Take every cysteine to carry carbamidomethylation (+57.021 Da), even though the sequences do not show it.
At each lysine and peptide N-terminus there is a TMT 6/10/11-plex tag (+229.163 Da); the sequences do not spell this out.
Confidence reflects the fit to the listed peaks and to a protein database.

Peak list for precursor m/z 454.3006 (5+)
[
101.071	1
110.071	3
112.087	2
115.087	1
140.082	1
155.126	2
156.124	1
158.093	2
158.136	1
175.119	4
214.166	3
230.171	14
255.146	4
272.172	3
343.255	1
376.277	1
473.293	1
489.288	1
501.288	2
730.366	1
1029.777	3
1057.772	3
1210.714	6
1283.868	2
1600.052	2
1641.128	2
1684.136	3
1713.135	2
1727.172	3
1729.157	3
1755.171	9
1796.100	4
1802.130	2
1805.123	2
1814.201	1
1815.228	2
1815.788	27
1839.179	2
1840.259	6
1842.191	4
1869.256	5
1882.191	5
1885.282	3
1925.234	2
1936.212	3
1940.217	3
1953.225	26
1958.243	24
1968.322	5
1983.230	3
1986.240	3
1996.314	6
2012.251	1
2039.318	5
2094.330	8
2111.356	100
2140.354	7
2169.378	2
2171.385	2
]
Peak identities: y1 +R at 175.119, y2 +P at 272.172, y8 at 1210.714, y10 +KK at 1925.234, b1 +L at 343.255, b3 +KK at 1057.772, b5 +PE at 1283.868, b6 +K at 1641.128, b7 +N at 1755.171, b9 +LQ at 1996.314, y1-NH3 at 158.093, y2-NH3 at 255.146, a3 at 1029.777, a7 at 1727.172, a9 at 1968.322, Imm-Q at 101.071, Imm-R-NH3 at 112.087, intact tag at 230.171
First choice: LKKPEKNLQPR
Certainty: 90%
Formula: C92[13C]16H187N23[15N]4O24
Monoisotopic mass: 2266.4660 Da
Precursor mass error: +0.3 ppm
Source protein: PHD finger protein 3 (PHF3, Q92576)
Residues: 663-673
Organism: Homo sapiens
Observed mass: 2266.467 Da
Stretches of unproven order: P4-E5, L8-Q9

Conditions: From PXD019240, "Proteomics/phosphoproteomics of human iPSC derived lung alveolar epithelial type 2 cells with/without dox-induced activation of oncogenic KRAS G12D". Organism: Homo sapiens. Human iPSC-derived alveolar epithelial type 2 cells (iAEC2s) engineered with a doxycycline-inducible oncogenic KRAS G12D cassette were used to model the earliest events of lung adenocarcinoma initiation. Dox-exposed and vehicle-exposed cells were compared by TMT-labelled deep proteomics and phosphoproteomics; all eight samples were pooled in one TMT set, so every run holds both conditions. Recorded for this sample: strain: iPSC line with NKX2-1 GFP and SFTPC tdTomato reporters; material: iPSC-derived alveolar epithelial type 2 cells; genotype: doxycycline-inducible KRAS G12D in AAVS1; extract: whole proteome; tmt mix: doxycycline vs vehicle. Protease used: trypsin. Which instrument? Q Exactive HF-X. Peaks come from MaxQuant's processed lists, in which most multiply charged fragments are given as 1+.